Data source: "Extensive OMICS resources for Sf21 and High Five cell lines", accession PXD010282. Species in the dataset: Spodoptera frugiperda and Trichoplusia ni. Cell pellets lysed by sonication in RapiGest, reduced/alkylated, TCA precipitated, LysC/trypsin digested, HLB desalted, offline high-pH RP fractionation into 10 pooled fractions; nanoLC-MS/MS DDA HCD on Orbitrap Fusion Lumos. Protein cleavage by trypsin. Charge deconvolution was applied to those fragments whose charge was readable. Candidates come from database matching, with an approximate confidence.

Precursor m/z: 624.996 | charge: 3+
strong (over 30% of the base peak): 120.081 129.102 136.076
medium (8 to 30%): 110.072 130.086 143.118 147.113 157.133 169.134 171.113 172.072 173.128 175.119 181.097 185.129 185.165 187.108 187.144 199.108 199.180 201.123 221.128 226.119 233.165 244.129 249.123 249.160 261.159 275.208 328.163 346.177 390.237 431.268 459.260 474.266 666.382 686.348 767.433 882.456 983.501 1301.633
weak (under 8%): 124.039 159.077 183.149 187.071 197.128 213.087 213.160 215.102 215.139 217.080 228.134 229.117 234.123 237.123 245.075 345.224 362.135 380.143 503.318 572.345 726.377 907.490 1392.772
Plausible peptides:
#1 PTFLLGNFTDTYLDKK (99%)
Mods: none
Theoretical neutral mass: 1871.9669 Da
Share of listed intensity explained: 66%
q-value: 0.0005
Neutral mass: 1871.966 Da
Order not fixed by the main ion series: P1-T2, G6-F8
Peak labels:
120.081	imm F
136.076	imm Y
129.102	y1-H2O
275.208	y2
171.113	a2
882.456	y7
147.113	y1
459.260	b4
249.123	TF internal
983.501	y8
346.177	b3
233.165	FL-CO internal
199.108	b2
767.433	y6
181.097	b2-H2O
130.086	y1-NH3
666.382	y5
221.128	TF-CO internal
261.159	FL internal
328.163	b3-H2O
187.108	y3-NH3^2
390.237	y3
431.268	a4
1301.633	y11
201.123	LD-CO internal
172.072	GN internal
244.129	DK internal
503.318	y4
217.080	TD internal
362.135	DTY-H2O internal
572.345	b5
229.117	LD internal
726.377	b7-NH3
380.143	DTY internal